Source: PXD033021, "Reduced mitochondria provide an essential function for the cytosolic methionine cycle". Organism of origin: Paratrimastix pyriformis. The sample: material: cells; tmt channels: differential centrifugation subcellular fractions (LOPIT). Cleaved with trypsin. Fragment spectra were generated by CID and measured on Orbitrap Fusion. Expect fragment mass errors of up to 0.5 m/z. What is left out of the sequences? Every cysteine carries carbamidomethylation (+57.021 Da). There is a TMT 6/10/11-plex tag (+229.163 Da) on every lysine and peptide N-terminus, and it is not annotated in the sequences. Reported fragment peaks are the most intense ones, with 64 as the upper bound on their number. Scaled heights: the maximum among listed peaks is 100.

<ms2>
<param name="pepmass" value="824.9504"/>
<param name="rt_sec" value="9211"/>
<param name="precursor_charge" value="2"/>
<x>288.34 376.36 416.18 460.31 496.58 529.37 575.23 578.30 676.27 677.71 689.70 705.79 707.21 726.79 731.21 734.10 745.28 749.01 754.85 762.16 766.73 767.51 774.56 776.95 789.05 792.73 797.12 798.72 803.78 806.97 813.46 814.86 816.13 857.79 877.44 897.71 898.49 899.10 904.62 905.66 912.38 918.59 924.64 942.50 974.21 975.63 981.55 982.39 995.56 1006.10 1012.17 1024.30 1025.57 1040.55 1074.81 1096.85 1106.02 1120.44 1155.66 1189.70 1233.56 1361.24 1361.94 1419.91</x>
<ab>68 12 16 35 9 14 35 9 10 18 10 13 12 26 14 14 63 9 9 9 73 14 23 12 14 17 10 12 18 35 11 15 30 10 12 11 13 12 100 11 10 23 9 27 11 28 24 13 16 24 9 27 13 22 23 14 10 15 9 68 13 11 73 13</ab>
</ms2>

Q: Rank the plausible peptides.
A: WIFLDAVDGDLR
Posterior probability: 99%

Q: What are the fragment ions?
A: 288.34 y(2), 416.18 b(1), 460.31 y(4), 529.37 b(2), 575.23 y(5), 676.27 b(3), 745.28 y(7), 816.13 parent-H2O^2, 904.62 b(5), 905.66 b(5) 13C, 975.63 b(6), 1074.81 b(7), 1120.44 y(10), 1189.70 b(8), 1233.56 y(11), 1361.94 b(10)